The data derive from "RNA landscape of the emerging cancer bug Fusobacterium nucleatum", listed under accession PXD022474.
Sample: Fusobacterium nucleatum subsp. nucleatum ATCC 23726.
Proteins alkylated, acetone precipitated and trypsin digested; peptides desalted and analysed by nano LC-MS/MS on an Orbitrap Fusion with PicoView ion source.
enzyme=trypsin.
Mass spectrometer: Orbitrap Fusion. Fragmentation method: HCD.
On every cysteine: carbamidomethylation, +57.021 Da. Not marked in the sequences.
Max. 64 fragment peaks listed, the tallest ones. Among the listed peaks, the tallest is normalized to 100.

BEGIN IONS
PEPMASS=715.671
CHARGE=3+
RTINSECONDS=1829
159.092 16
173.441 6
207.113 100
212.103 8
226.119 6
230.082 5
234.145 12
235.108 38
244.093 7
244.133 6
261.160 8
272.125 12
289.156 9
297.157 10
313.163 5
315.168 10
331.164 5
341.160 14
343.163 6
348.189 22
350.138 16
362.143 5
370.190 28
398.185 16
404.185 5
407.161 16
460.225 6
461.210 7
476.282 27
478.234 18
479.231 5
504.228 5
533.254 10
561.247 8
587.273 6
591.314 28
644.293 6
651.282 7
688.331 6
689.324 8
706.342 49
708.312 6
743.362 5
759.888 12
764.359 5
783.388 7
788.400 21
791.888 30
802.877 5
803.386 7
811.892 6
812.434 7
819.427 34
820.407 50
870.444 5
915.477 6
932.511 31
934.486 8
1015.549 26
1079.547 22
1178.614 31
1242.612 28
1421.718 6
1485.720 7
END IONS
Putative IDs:
1. YADGVGPGWYM[Oxidation]LIDDKNSK, 0.99
PTMs: oxidation on M11; Calculated mass: 2143.9885 Da; Backbone bonds with an ion: 15 of 18; Protein: glycerophosphodiester phosphodiesterase (glpQ, D5REY0); Species: Fusobacterium nucleatum; Precursor neutral mass: 2143.991 Da
Peak annotations: a2 at 207.113; y14^2 at 820.407; y6 at 706.342; b2 at 235.108; y7 at 819.427; y8 at 932.511; y10-CH4SO at 1178.614; y13^2 at 791.888; y5 at 591.314; y10 at 1242.612; y4 at 476.282; y9-CH4SO at 1015.549; y9 at 1079.547; y3 at 348.189; y14-CH4SO^2 at 788.400; imm. W at 159.092; b3 at 350.138; b4 at 407.161; int. GPGW at 398.185; y13-CH4SO^2 at 759.888; y2 at 234.145; int. DGV at 272.125; int. GPG at 212.103; y6-NH3 at 689.324; int. ADG at 244.093; y12 at 1485.720; y8-NH3 at 915.477; y14-NH3^2 at 811.892; int. ADGV at 343.163; int. DK at 244.133; y6-H2O at 688.331; y12-CH4SO at 1421.718; int. PGWY at 504.228; y12^2 at 743.362; y3-NH3 at 331.164